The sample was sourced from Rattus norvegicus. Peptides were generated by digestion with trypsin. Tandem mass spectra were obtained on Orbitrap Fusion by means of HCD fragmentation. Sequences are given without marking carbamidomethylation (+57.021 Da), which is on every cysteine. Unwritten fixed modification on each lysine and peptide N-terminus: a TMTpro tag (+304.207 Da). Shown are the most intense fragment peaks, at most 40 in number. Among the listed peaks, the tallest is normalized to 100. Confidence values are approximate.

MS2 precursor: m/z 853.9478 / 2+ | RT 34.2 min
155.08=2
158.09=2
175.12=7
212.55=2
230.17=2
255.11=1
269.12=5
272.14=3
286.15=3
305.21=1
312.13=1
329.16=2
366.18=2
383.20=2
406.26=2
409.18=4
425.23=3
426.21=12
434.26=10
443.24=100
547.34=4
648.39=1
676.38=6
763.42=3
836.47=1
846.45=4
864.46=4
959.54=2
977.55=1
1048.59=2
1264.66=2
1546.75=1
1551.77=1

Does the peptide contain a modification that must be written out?
Nope.

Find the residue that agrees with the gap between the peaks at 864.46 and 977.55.
Peak-to-peak difference 113.09; matches leucine or isoleucine (L/I), residue mass 113.08.

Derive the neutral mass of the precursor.
M = (m/z − 1.00728) × 2 = 1705.881 Da.

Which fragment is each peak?
175.12 y1 +R | 443.24 y4 +PGN | 434.26 b1 +E | 547.34 b2 +L | 676.38 b3 +E | 763.42 b4 +S | 864.46 b5 +T | 977.55 b6 +I | 1048.59 b7 +A | 1264.66 b9 +TD | 158.09 y1-NH3 | 272.14 y2-NH3 | 329.16 y3-NH3 | 425.23 y4-H2O | 426.21 y4-NH3 | 846.45 b5-H2O | 959.54 b6-H2O | 406.26 a1 | 648.39 a3 | 836.47 a5 | 155.08 internal PG | 269.12 internal PGN | 305.21 whole tag

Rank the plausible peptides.
ELESTIATDPGNR - 0.99